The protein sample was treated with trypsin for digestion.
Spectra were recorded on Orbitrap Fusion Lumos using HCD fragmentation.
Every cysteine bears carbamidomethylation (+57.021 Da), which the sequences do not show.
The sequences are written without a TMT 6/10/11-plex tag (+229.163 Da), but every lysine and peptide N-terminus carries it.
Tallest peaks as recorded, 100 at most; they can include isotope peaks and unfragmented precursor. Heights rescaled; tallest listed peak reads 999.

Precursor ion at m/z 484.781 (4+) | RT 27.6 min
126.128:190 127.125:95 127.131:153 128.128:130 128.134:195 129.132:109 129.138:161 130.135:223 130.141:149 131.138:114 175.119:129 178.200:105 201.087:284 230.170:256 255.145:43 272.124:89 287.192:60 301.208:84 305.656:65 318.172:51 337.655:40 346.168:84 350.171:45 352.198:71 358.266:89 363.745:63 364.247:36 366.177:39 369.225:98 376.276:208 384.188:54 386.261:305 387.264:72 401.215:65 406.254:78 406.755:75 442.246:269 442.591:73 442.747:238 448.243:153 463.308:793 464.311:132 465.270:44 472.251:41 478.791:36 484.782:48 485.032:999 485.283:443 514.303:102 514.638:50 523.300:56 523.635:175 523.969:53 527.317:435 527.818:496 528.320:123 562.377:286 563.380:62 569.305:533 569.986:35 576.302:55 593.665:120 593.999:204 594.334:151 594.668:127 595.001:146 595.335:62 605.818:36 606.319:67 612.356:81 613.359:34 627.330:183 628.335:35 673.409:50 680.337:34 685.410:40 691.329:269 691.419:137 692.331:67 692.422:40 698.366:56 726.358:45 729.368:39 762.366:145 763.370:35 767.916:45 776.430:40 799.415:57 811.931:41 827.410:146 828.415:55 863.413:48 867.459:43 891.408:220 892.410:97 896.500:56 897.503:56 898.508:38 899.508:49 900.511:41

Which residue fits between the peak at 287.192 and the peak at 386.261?
The gap comes to 99.069. The residue that fits is valine (V), residue mass 99.068.

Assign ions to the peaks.
126.13 is tag reporter; 127.13 is tag reporter; 127.13 is tag reporter; 128.13 is tag reporter; 128.13 is tag reporter; 129.13 is tag reporter; 129.14 is tag reporter; 130.14 is tag reporter; 130.14 is tag reporter; 131.14 is tag reporter; 175.12 is y1; 230.17 is whole tag; 255.15 is y2-NH3; 287.19 is b1; 352.20 is y3-NH3; 358.27 is a2; 363.75 is y4²⁺; 364.25 is y4²⁺ isotope; 369.23 is y3; 386.26 is b2; 387.26 is b2 isotope; 442.25 is b6²⁺; 442.75 is b6²⁺ isotope; 478.79 is y6²⁺; 484.78 is prec⁴⁺; 523.30 is b10³⁺; 527.32 is y7²⁺; 527.82 is y7²⁺ isotope; 528.32 is y7²⁺ 2nd isotope; 605.82 is b9²⁺; 612.36 is b4; 613.36 is b4 isotope; 685.41 is int(PTEK)

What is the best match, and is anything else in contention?
GVPERDPTEKPPR
Confidence: 99%

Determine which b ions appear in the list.
b1, b2, b4, b6, b9 and b10.

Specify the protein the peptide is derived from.
Cytoplasmic 60S subunit biogenesis factor ZNF622 (Znf622, Q91VY9), residues 166 to 178 (shared; other genes: 1).

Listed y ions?
y1, y3, y4, y6 and y7.

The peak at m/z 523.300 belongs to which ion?
The signal at m/z 523.300 corresponds to b10³⁺, namely the first 10 residues (GVPERDPTEK), charge 3+.